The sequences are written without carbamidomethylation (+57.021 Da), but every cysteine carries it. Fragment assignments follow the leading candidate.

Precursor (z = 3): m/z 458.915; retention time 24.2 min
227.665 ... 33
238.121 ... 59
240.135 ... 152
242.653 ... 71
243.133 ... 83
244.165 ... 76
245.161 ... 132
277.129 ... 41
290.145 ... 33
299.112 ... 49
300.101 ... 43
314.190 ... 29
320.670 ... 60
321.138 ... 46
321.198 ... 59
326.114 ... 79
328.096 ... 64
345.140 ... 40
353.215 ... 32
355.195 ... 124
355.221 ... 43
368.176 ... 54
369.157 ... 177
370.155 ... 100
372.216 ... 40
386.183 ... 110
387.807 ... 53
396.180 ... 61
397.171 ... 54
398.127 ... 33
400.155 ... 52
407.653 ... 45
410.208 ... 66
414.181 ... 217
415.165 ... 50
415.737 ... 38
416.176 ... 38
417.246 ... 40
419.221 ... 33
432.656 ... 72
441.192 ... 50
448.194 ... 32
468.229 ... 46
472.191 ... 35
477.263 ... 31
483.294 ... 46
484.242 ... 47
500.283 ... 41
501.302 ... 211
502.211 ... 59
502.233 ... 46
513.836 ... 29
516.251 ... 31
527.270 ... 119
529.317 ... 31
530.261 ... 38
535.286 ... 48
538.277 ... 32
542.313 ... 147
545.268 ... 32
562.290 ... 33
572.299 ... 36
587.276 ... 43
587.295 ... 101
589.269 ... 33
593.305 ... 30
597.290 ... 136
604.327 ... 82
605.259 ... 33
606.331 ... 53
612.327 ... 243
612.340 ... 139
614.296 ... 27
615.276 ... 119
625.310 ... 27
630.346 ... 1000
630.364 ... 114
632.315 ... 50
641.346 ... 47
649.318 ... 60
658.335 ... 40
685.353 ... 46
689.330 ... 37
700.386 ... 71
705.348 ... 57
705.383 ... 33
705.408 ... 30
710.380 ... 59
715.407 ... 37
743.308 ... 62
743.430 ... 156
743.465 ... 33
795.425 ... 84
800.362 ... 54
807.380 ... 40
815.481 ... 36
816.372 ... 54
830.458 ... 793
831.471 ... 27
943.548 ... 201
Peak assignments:
y2	244.17
y4	501.30
y5	630.35
y6	743.43
y6(2+)	372.22
y7	830.46
y7(2+)	415.74
y8	943.55
b5	545.27
b6	632.32
y4-H2O	483.29
y5-H2O	612.34
b4-H2O	414.18
b4-NH3	415.17
b5-H2O	527.27
b6-H2O	614.30
b6-NH3	615.28
int. IE	243.13
int. EKP	355.20
int. EEKP	484.24
Interpretation: QMTALSIEEKPK
Match probability: 0.99
Formula: C59H103N15O20S
Monoisotopic mass: 1373.7225 Da
Matched intensity: 44%
Cleavages seen: 6 of 11
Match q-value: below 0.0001
Taxon: Caulobacter vibrioides
Observed mass: 1373.723 Da

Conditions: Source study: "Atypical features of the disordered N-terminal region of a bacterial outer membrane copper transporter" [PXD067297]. The biological source of the sample is Caulobacter vibrioides NA1000. Conditions of this sample: strain: NA1000; medium: PYE. The sample was digested using trypsin. MS used: timsTOF Pro.